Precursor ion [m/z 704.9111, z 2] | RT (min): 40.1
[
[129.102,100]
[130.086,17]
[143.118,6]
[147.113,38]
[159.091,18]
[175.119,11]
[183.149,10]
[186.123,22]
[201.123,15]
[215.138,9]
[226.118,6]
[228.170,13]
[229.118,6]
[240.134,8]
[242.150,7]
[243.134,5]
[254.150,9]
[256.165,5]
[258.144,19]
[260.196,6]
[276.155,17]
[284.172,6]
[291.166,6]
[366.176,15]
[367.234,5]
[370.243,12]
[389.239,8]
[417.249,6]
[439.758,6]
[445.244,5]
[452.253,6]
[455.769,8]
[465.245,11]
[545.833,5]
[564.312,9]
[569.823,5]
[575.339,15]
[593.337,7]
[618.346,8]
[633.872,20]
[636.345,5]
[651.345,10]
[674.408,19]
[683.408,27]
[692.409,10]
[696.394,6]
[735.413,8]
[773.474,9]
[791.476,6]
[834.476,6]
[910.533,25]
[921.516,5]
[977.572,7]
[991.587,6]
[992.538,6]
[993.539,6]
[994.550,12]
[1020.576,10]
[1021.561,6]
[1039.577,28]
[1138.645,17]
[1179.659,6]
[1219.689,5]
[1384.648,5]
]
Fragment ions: 147.113 y1 +K; 276.155 y2 +E; 389.239 y3 +L; 575.339 y5 +SV; 674.408 y6 +V; 773.474 y7 +V; 910.533 y8 +H; 455.769 y8++; 1039.577 y9 +E; 1138.645 y10 +V; 569.823 y10++; 633.872 y11++ +K; 370.243 b3 +(carb)-VKV; 636.345 b5 +EH; 735.413 b6 +V; 834.476 b7 +V; 921.516 b8 +S; 1020.576 b9 +V; 129.102 y1-H2O; 130.086 y1-NH3; 258.144 y2-H2O; 1021.561 y9-H2O; 254.150 b2-NH3; 452.253 b8-H2O++; 696.394 parent-NH3++; 201.123 int(VE-CO); 215.138 int(LE-CO); 228.170 int(KV); 229.118 int(VE); 243.134 int(LE); 366.176 int(VEH); 465.245 int(VEHV)
Proposed sequence: (carb)-VKVEHVVSVLEK
P(correct): 0.99
Other contenders: nothing close
Calculated monoisotopic mass: 1407.8086 Da | Precursor error: -0.7 ppm | Matched intensity: 64% | Order taken from the database: none

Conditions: The sample comes from Homo sapiens. Experimental condition: clinical group: histologically normal; time: fetal; material: testis; extract: basic reversed-phase peptide fractionation; method: basic reversed-phase fractionation, LTQ Orbitrap Elite; fraction: 09. The proteins had been digested by trypsin. Fragmented by HCD.